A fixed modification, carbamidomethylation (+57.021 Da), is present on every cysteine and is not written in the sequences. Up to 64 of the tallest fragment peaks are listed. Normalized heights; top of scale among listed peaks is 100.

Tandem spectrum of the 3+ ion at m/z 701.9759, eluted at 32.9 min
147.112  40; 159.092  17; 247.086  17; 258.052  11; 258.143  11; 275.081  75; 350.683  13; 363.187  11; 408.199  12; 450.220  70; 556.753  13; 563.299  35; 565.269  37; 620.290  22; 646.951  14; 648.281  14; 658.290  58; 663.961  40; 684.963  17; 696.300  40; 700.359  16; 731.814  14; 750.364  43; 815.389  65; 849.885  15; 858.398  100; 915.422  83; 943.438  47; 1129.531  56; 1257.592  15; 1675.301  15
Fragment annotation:
y1	147.112
y3	363.187
y4	450.220
y5	563.299
y6	700.359
y6(2+)	350.683
y7	815.389
y7(2+)	408.199
y8	943.438
y9	1129.531
y9(2+)	565.269
y10	1257.592
y11(2+)	750.364
y13(2+)	858.398
y14(2+)	915.422
y15(3+)	663.961
b2	275.081
y2-H2O	258.143
y9-NH3(2+)	556.753
y10-H2O(2+)	620.290
y13-NH3(2+)	849.885
b2-NH3	258.052
a2	247.086
precursor-NH3(3+)	696.300
imm W	159.092
First choice: NCNSEK(+114.04)QWQDHISSEK
Estimated confidence: 99%
Also possible: nothing close
PTMs: a diglycine remnant of ubiquitin on K6 | Chemical formula: C85H130N28O33S | Calculated monoisotopic mass: 2102.9076 Da | Intensity explained: 87% | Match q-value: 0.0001 | Protein: C3H1-type domain-containing protein (Zc3h7a, Q3UBH9) | Residues: 864-879 | Neutral mass: 2102.906 Da

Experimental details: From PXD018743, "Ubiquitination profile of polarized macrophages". The material is from Mus musculus. Conditions of this sample: material: macrophages; treatment: vehicle (PBS); extract: K-ε-GG ubiquitin remnant peptide enrichment. Proteolytic enzyme: trypsin. Spectra were recorded on Q Exactive using HCD fragmentation.